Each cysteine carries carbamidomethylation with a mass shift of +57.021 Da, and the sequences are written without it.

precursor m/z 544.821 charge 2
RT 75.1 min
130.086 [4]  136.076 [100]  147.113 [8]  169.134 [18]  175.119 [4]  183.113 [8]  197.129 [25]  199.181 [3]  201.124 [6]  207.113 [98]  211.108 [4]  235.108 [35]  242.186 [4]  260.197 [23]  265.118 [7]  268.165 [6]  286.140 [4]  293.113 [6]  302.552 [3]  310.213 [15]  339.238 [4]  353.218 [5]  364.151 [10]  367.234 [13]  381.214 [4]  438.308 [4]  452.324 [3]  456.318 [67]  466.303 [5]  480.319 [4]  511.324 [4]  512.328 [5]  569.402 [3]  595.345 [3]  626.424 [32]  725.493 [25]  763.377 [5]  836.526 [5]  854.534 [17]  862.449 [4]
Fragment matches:
147.11	y1 +K
260.20	y2 +I
456.32	y4 +PV
569.40	y5 +L
626.42	y6 +G
725.49	y7 +V
854.53	y8 +E
235.11	b2 +AY
364.15	b3 +E
130.09	y1-NH3
242.19	y2-H2O
438.31	y4-H2O
836.53	y8-H2O
207.11	a2
169.13	int PV-CO
197.13	int PV
265.12	int YE-CO
268.17	int GLP
286.14	int EVG
293.11	int YE
310.21	int LPV
367.23	int VGLP
136.08	Y immonium
Best match: AYEVGLPVIK [near certain, 99%]
Chemical formula: C52H85N11O14
Calculated monoisotopic mass: 1087.6277 Da
Protein match: Caffeoyl-CoA O-methyltransferase At4g26220 family (KK1_036852, A0A151RGJ5)
Protein positions: 108-117
Organism: Cajanus cajan
Observed mass: 1087.627 Da
Order not shown by the fragments: A1-Y2, P7-V8

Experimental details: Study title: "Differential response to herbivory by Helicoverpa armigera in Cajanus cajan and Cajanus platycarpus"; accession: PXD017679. Sample organism: Cajanus cajan. Sample details: material: leaf. The digest was prepared with trypsin. Spectrometer: Q Exactive HF.